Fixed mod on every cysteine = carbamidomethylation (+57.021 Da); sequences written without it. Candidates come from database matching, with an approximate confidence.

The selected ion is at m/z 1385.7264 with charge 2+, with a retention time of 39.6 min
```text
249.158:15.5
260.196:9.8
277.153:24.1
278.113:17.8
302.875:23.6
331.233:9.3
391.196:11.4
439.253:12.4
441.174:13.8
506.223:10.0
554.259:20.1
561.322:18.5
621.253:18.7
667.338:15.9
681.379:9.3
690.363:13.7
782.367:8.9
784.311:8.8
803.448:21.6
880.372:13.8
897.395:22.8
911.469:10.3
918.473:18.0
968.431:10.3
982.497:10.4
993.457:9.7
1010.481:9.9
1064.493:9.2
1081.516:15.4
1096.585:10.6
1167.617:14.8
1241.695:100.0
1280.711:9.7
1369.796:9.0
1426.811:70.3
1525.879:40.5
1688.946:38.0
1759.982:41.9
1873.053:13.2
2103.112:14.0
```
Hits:
1. LYYNLDDIAYVGKPLIDIETEALK with an M+1 precursor (confidence 0.99)
Mods: none | Elemental formula: C129H201N27O40 | Calculated mass: 2768.4524 Da | Backbone bonds with an ion: 17 of 23 | Taxon: Mus musculus | Precursor neutral mass: 2769.438 Da (M+1 peak) | Order not shown by the fragments: L1-Y2, Y3-N4, P14-I16, T20-E21, L23-K24
What each peak is:
  249.158 a2
  260.196 y2
  277.153 b2
  278.113 int. YN
  331.233 y3
  391.196 int. YNL
  439.253 int. PLID
  441.174 int. YYN
  506.223 int. YNLD
  554.259 b4
  561.322 y5
  667.338 b5
  681.379 int. PLIDIE
  690.363 y6
  782.367 b6
  803.448 y7
  880.372 b7-NH3
  897.395 b7
  918.473 y8
  993.457 b8-NH3
  1010.481 b8
  1064.493 b9-NH3
  1081.516 b9
  1241.695 y11
  1369.796 y12
  1426.811 y13
  1525.879 y14
  1688.946 y15
  1759.982 y16
  1873.053 y17
  2103.112 y19

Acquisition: Sample from Mus musculus. The sample: genotype: wild type; treatment: anti-DBT antibody pull-down. Peptides were produced with trypsin as the protease. MS2 spectra: HCD, acquired on Q Exactive.